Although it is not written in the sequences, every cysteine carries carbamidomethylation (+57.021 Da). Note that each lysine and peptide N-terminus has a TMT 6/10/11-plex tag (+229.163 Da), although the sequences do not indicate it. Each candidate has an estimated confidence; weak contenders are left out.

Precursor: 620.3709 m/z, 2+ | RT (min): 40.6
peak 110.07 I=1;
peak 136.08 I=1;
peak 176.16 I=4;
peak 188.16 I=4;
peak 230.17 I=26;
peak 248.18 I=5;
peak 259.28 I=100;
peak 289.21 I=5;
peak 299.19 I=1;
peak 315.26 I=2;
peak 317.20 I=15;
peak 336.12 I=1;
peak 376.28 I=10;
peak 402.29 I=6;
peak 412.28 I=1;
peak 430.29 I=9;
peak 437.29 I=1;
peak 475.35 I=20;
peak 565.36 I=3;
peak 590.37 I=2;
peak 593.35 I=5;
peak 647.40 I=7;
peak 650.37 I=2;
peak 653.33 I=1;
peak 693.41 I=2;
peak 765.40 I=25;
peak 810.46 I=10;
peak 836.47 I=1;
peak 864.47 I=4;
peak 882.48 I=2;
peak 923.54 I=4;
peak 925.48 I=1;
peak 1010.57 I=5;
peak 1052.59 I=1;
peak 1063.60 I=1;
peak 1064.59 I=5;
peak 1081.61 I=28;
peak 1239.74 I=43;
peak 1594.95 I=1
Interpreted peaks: 136.08: imm. Y, 230.17: whole tag, 289.21: a1, 317.20: b1, 336.12: YGD internal, 376.28: y1, 402.29: a2, 412.28: b2-H2O, 430.29: b2, 475.35: y2, 565.36: a3, 590.37: y3, 593.35: b3, 647.40: y4, 650.37: b4, 765.40: b5, 810.46: y5, 836.47: a6, 864.47: b6, 923.54: y6, 1239.74: prec
Call: SIYGDVK (0.99)
Modified residues: only the fixed ones | Backbone bonds with an ion: 6 of 6 | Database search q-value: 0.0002 | Precursor neutral mass: 1238.727 Da | Order taken from the database: none

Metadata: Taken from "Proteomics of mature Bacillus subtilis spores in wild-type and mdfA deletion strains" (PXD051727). Species sampled: Bacillus subtilis PY79. For digestion, trypsin was used. The instrument in this experiment was Orbitrap Fusion.